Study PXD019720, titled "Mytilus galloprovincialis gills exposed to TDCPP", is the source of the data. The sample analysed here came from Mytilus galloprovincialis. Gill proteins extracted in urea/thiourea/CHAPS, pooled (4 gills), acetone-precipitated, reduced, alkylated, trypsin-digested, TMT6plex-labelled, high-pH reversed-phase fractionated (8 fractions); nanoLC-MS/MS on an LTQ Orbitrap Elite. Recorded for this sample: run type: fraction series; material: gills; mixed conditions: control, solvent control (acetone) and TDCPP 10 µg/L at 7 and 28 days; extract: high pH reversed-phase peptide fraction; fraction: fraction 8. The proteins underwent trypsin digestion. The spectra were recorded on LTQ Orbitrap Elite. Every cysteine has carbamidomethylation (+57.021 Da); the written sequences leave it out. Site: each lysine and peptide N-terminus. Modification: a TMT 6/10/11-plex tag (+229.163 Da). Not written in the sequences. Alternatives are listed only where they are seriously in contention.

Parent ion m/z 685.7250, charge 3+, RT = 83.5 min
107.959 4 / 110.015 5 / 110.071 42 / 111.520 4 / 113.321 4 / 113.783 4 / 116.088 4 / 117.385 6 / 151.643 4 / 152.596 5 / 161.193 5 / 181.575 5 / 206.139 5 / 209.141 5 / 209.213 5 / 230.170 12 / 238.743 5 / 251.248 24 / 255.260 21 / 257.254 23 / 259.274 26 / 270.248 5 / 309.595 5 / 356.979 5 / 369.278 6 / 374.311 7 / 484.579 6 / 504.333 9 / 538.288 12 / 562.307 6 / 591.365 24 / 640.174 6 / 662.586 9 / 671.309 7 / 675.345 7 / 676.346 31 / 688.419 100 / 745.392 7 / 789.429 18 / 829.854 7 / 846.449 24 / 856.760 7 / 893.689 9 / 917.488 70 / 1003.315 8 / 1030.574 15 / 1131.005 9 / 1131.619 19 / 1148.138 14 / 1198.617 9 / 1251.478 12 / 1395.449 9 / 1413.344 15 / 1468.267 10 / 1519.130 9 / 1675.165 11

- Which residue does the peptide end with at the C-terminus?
  K = lysine.

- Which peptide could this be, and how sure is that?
  STSGGGIGAITVHPSQK [very high, 99%]

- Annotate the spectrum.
  504.333 y_2 +QK, 591.365 y_3 +S, 688.419 y_4 +P, 562.307 b_4, 676.346 b_6 +GG, 789.429 b_7 +I, 846.449 b_8 +G, 917.488 b_9 +A, 1030.574 b_10 +I, 1131.619 b_11 +T, 110.071 immonium H, 230.170 cleaved tag

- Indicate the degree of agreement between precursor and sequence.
  That is an error of +0.3 ppm, since the calculated m/z is 685.7248.

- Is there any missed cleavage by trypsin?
  It has none.

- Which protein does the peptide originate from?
  Cilia- and flagella-associated protein 44 (MGAL_10B009366, A0A8B6HGZ8), residues 96 to 112 (other genes whose proteins hold it: 1).